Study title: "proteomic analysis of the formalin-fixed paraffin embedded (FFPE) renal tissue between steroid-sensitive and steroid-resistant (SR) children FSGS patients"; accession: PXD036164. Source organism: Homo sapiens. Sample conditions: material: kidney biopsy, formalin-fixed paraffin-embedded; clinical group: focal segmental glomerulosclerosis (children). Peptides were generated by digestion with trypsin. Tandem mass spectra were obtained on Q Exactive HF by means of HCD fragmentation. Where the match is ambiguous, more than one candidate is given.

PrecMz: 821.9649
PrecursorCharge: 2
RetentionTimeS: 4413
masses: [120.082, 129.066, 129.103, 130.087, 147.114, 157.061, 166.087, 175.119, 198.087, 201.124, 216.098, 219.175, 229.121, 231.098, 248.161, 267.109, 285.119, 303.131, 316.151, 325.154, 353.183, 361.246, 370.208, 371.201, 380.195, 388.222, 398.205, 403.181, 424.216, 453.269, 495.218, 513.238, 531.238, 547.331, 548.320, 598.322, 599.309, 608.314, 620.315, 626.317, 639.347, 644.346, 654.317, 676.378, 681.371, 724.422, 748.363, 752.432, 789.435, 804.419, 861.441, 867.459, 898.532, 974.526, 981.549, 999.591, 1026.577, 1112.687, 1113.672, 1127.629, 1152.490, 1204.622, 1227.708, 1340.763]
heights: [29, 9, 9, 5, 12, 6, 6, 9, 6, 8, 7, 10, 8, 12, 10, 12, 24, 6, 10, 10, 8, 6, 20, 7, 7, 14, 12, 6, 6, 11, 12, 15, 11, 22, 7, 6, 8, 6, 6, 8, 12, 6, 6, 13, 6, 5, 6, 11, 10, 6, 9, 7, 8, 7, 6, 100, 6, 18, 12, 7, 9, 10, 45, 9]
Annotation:
129.066,b2
129.103,y1-H2O
130.087,y1-NH3
147.114,y1
198.087,b3-H2O
201.124,SI internal
216.098,b3
229.121,ID internal
248.161,y2
285.119,b4-H2O
303.131,b4
316.151,SID internal
361.246,y3
398.205,b5-H2O
403.181,SSID internal
453.269,PLLE internal
513.238,b6-H2O
531.238,b6
547.331,y4
548.320,y9-NH3++
626.317,b7-H2O
676.378,y5
752.432,PLLEWL internal
789.435,y6
999.591,y8
1112.687,y9
1227.708,y10
1340.763,y11
Best candidate: AGSSIDLPLLEWLTK
Reliability: very strong
Modifications: none; Elemental formula: C76H123N17O23; Calculated monoisotopic mass: 1641.8978 Da; Explained intensity: 57%; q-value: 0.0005; Protein match: Guanine deaminase (GDA, Q9Y2T3); Order taken from the database: A1-G2, P8-L9